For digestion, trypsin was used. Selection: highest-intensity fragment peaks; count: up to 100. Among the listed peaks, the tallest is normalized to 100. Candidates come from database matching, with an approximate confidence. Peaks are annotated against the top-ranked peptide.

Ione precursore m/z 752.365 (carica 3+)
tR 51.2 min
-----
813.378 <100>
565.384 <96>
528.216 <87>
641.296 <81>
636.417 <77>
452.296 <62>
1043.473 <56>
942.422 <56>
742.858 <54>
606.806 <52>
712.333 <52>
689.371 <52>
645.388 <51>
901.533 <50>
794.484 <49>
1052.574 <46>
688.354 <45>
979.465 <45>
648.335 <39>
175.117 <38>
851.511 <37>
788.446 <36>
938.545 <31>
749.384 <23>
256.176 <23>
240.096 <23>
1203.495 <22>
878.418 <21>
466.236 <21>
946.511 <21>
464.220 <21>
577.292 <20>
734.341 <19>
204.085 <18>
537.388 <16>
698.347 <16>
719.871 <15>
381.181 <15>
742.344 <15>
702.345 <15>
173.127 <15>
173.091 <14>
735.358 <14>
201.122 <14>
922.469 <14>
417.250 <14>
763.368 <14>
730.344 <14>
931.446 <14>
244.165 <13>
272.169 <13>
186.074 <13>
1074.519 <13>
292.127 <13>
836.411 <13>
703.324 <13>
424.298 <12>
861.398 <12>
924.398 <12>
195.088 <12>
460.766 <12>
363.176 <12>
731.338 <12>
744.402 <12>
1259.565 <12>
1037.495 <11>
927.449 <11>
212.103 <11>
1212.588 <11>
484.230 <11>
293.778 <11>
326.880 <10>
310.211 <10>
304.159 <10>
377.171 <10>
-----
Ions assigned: 173.09 = internal-TA; 256.18 = b_2; 310.21 = internal-PVI; 363.18 = y_3-H2O; 381.18 = y_3; 417.25 = b_9-H2O(2+); 424.30 = a_4; 452.30 = b_4; 460.77 = b_10-H2O(2+); 528.22 = y_4; 537.39 = a_5; 565.38 = b_5; 606.81 = b_12(2+); 636.42 = b_6; 641.30 = y_5; 648.34 = b_13-H2O(2+); 712.33 = y_6; 749.38 = y_7-CH4SO; 763.37 = b_15-H2O(2+); 794.48 = b_8; 813.38 = y_7; 851.51 = b_9; 938.55 = b_10; 942.42 = y_8; 979.47 = y_9-CH4SO; 1043.47 = y_9; 1052.57 = b_11; 1203.50 = y_10
Assignment: RVPVIAGTGSNC(cam)TETAIM(ox)M(ox)SK
Conf.: confident
Formula: C91H159N27O33S3; Neutral mass: 2254.073 Da; Residues the ladder does not order: R1-V2, P3-V4, G7-T8, M19-K21